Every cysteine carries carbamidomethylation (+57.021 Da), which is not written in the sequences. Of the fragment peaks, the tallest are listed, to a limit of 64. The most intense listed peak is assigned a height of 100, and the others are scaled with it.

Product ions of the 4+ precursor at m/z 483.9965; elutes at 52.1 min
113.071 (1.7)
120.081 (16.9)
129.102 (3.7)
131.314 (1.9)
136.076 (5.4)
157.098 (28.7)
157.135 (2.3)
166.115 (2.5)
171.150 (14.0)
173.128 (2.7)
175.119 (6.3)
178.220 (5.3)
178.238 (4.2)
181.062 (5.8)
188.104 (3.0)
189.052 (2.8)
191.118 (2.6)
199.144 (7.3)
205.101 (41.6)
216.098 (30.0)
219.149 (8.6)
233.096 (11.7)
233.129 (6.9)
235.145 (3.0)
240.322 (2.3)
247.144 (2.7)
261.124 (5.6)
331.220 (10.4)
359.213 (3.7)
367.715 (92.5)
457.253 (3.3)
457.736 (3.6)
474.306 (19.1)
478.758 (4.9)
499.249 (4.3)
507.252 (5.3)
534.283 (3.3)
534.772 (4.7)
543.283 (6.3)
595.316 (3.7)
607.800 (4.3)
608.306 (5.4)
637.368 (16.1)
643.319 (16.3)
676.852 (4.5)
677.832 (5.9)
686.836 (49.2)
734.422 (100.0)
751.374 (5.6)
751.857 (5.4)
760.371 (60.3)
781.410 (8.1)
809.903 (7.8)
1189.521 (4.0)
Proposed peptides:
#1 SQVVFSAEEHIYPDRR (99%)
Modifications: none | Chemical formula: C85H129N25O27 | Theoretical neutral mass: 1931.9490 Da | Mass error: +4.1 ppm | Share of listed intensity explained: 36% | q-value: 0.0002
Marked peaks: F immonium (120.081), Y immonium (136.076), y2^2 (166.115), y1 (175.119), a2 (188.104), b2 (216.098), y2 (331.220), y7^2 (478.758), y12^3 (507.252), y8^2 (543.283), y9^2 (607.800), y9^2 13C (608.306), y10^2 (643.319), y11-H2O^2 (677.832), y11^2 (686.836), y12-NH3^2 (751.857), y12^2 (760.371), y13^2 (809.903)

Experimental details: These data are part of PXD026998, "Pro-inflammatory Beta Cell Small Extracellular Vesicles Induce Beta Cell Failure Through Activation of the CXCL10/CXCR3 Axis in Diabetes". Origin (species): Mus musculus. Sample conditions: strain: MIN6; material: small extracellular vesicles from beta cells. For digestion, trypsin was used. Fragmentation by HCD; spectra measured on Orbitrap Fusion Lumos.